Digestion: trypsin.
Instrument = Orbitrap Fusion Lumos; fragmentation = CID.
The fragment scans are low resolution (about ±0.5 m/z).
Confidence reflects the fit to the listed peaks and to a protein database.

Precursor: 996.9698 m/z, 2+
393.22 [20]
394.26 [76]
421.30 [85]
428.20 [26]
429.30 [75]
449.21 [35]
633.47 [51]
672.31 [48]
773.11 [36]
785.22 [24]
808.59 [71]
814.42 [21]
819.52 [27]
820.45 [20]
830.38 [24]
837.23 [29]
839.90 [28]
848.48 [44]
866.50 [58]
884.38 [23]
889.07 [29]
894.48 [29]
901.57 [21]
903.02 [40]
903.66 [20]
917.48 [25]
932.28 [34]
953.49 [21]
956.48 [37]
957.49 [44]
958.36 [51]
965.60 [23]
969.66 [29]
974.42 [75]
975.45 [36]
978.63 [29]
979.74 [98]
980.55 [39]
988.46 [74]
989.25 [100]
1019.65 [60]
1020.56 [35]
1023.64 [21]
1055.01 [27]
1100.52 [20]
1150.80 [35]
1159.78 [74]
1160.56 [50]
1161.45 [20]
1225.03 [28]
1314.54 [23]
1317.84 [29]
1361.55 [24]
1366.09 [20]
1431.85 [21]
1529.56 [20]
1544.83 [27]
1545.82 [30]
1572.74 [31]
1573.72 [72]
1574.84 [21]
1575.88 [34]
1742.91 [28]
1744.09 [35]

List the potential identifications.
* HLGLPDSVTVC(cam)HDIAGMGN, probability 0.99

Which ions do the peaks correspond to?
[(449.21, "y5+"), (814.42, "y8+ +HDI"), (974.42, "y9+ +C(cam)"), (1572.74, "y15+"), (1742.91, "y17+ +GL"), (421.30, "b4+"), (633.47, "b6+ +PD"), (819.52, "b8+ +SV"), (1019.65, "b10+ +TV"), (1431.85, "b13+ +C(cam)HD"), (1544.83, "b14+ +I"), (773.11, "b14++"), (808.59, "b15++ +A"), (837.23, "b16++ +G"), (393.22, "a4+"), (988.46, "p-H2O++"), (975.45, "y9+ 13C"), (1020.56, "b10+ 13C"), (1545.82, "b14+ 13C"), (1744.09, "y17+ 13C")]

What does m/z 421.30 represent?
m/z 421.30 is due to b4+, that is, the first 4 residues (HLGL), charge 1+.

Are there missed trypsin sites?
No, none.

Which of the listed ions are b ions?
b4, b6, b8, b10, b13, b14, b15 and b16.

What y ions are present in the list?
y5, y8, y9, y15 and y17.